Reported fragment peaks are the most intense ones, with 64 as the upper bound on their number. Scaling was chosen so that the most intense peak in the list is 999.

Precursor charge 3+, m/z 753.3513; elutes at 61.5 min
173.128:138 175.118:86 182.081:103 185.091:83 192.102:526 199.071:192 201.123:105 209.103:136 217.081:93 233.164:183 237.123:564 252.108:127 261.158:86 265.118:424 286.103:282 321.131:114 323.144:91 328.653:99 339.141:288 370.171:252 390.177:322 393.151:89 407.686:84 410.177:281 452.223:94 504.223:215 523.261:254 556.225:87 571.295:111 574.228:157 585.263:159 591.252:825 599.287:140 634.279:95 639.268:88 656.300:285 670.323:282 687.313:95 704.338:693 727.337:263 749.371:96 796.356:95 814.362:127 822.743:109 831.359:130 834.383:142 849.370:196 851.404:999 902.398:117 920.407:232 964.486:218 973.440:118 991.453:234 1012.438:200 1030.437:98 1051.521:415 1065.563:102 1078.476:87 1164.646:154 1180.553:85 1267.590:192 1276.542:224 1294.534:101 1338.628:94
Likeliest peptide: YTPSGQSGAAASESLFISNHAY
How sure: 99%
Modifications: none
Chemical formula: C99H144N26O35
Theoretical neutral mass: 2257.0287 Da
Intensity explained: 71%
Cleavages seen: 14 of 21
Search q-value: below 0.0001
Source protein: Fructose-bisphosphate aldolase A (Aldoa, P05064)
Location: 343-364
Taxon: Mus musculus
Precursor neutral mass: 2257.032 Da
Order not fixed by the main ion series: Y1-T2, P3-Q6, S7-A9, H20-A21
Peak assignments:
182.08,y1 +Y
390.18,y3 +HA
504.22,y4 +N
591.25,y5 +S
704.34,y6 +I
851.40,y7 +F
964.49,y8 +L
1051.52,y9 +S
1180.55,y10 +E
1267.59,y11 +S
1338.63,y12 +A
265.12,b2 +YT
634.28,b6
849.37,b9 +SGA
920.41,b10 +A
991.45,b11 +A
1078.48,b12 +S
1294.53,b14 +ES
574.23,y5-NH3
687.31,y6-NH3
834.38,y7-NH3
831.36,b9-H2O
902.40,b10-H2O
973.44,b11-H2O
1276.54,b14-H2O
237.12,a2
173.13,internal SL-CO
185.09,internal PS
199.07,internal SE-H2O
201.12,internal SL
209.10,internal HA
217.08,internal SE
233.16,internal LF-CO
252.11,internal NH
261.16,internal LF
321.13,internal SNH-H2O
323.14,internal NHA
339.14,internal SNH
370.17,internal PSGQ
410.18,internal SNHA
452.22,internal ISNH

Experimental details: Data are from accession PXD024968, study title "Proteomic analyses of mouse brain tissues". organism=Mus musculus. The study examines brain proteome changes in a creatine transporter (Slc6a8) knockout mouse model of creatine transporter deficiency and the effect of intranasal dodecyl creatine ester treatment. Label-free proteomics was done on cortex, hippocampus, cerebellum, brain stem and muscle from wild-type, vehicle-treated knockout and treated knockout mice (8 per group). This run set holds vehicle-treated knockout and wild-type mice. Proteins were proteolysed with trypsin. Fragment spectra were generated by HCD and measured on Q Exactive HF.